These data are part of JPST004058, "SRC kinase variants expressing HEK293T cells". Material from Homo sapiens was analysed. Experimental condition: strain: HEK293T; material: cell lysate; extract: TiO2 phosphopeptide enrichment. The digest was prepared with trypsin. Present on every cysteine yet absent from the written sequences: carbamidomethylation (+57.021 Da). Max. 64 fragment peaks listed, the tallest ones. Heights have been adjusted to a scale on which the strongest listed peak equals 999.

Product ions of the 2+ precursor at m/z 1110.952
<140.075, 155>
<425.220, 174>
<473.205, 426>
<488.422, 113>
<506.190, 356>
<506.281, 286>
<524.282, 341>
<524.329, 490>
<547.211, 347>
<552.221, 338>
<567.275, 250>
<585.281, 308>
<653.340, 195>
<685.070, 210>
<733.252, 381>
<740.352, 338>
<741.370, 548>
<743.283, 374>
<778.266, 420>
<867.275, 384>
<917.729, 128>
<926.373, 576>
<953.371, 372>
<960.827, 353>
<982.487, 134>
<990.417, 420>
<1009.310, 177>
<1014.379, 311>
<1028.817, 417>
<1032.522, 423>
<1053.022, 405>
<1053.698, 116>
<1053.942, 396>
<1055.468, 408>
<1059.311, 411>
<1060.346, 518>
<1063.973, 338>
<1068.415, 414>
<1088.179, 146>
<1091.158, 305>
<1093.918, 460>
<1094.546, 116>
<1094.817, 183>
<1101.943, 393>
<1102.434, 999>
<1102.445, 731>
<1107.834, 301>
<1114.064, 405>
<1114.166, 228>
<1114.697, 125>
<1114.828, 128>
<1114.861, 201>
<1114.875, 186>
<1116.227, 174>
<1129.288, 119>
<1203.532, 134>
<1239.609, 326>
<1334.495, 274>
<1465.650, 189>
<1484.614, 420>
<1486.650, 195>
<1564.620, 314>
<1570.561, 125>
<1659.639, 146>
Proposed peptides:
  QQNES[+79.9663]AEDEQELSEVFMK	0.85
Modified residues: phosphorylation on S5; Matched intensity: 17%; Bond coverage: 7 of 17; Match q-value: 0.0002; Species: Homo sapiens; Observed mass: 2219.889 Da; Order not shown by the fragments: Q1-E7, E9-Q10, E11-L12, F16-K18
Interpreted peaks: 425.220 y3+ +FMK, 524.282 y4+ +V, 653.340 y5+ +E, 740.352 y6+ +S, 982.487 y8+ +EL, 1239.609 y10+ +EQ, 867.275 b7+, 506.281 y4-H2O+, 1465.650 y12-H2O+, 1101.943 precursor-H2O++, 1102.445 precursor-NH3++